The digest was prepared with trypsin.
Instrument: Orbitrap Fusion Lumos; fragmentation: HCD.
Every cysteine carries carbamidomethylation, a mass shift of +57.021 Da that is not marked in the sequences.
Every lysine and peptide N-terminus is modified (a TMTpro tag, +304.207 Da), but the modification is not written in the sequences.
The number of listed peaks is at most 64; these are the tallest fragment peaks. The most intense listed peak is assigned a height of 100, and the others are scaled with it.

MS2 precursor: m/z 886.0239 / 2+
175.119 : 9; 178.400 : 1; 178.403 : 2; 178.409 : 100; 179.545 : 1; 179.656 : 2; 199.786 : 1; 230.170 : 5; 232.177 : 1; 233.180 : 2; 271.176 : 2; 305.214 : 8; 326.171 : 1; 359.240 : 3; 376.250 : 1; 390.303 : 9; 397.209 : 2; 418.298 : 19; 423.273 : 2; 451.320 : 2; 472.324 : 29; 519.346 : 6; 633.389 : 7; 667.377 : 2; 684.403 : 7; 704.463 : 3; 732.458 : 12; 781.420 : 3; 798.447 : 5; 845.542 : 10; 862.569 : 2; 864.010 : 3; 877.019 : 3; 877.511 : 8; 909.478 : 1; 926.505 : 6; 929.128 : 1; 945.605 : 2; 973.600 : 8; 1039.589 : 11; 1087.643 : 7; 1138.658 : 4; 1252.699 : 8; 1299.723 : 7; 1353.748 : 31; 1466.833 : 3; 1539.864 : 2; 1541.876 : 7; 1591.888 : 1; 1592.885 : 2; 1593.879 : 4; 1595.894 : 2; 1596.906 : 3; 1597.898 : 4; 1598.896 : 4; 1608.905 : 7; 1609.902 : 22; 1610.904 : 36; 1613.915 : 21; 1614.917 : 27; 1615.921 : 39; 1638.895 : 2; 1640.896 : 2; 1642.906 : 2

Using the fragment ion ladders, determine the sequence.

Charge 2+ and m/z 886.0239 put the neutral mass of the precursor at 1770.033 Da.

Starting from water plus a proton (19.018), the y series reads from the C-terminus:
y1 175.119: +156.101 = R
y3 359.240: +184.121 = maybe A + L/I; order not shown
y4 472.324: +113.084 = L/I
y6 684.403: +212.079 = maybe D + P; order not shown
y7 798.447: +114.044 = N
y8 926.505: +128.058 = Q
y9 1039.589: +113.084 = L/I
y10 1138.658: +99.069 = V
y11 1252.699: +114.041 = N
y12 1353.748: +101.049 = T
Remainder from the last y ion to MH+: 417.29 = L/I with the terminal +304.21

b series, read from the N-terminus, beginning at a proton (1.007):
b1 418.298: +417.291 = L/I with the terminal +304.21
b2 519.346: +101.048 = T
b3 633.389: +114.043 = N
b4 732.458: +99.069 = V
b5 845.542: +113.084 = L/I
b6 973.600: +128.058 = Q
b7 1087.643: +114.043 = N
b9 1299.723: +212.080 = maybe D + P; order not shown

That gives LTNVLQN(212.080 Da)L(184.121 Da)R; these steps do not settle the rest. Leu and Ile weigh the same, so both are written L.

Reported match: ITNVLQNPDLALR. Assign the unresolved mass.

212.080 = PD (calculated 212.080)
184.121 = AL (calculated 184.121)
Total: 1770.032 Da calculated, 1770.033 Da from the precursor.

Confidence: 99%
Annotation: 175.119 = y1, 271.176 = y2-NH3, 305.214 = tag ion, 326.171 = internal PDL, 359.240 = y3, 390.303 = a1, 397.209 = internal PDLA, 418.298 = b1, 472.324 = y4, 519.346 = b2, 633.389 = b3, 667.377 = y6-NH3, 684.403 = y6, 704.463 = a4, 732.458 = b4, 781.420 = y7-NH3, 798.447 = y7, 845.542 = b5, 877.019 = precursor-H2O^2, 877.511 = precursor-NH3^2, 909.478 = y8-NH3, 926.505 = y8, 945.605 = a6, 973.600 = b6, 1039.589 = y9, 1087.643 = b7, 1138.658 = y10, 1252.699 = y11, 1299.723 = b9, 1353.748 = y12